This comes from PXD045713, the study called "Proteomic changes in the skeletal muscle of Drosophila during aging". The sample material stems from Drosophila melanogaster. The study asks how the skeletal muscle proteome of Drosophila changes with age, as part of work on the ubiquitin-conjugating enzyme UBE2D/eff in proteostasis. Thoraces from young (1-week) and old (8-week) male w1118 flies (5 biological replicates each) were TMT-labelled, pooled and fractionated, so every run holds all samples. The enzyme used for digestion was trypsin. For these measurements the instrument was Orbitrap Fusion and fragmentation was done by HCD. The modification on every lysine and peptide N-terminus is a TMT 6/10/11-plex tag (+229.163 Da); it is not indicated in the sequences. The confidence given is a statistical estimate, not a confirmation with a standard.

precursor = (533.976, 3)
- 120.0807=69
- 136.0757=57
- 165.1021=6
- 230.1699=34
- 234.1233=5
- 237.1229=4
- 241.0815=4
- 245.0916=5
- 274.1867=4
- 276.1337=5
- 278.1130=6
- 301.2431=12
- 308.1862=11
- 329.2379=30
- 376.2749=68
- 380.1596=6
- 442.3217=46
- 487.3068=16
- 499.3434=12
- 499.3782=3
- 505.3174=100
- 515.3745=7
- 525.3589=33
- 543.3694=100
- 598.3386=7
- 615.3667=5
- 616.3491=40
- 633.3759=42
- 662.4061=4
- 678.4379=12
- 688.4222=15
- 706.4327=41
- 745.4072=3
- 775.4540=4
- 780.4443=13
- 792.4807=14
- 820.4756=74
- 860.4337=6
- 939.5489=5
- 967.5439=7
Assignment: VLTYNFQEK
How sure: secure
Next best: none
Mods: only the fixed ones
Cleavages seen: 8 of 8
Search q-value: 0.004
Precursor neutral mass: 1598.906 Da
Peak annotations: 376.27 y1, 505.32 y2, 633.38 y3, 780.44 y4, 329.24 b1, 442.32 b2, 543.37 b3, 706.43 b4, 820.48 b5, 967.54 b6, 487.31 y2-H2O, 615.37 y3-H2O, 616.35 y3-NH3, 308.19 y3-H2O^2, 525.36 b3-H2O, 688.42 b4-H2O, 301.24 a1, 515.37 a3, 678.44 a4, 792.48 a5, 939.55 a6, 276.13 int(FQ), 278.11 int(YN), 120.08 imm. F, 136.08 imm. Y, 230.17 cleaved tag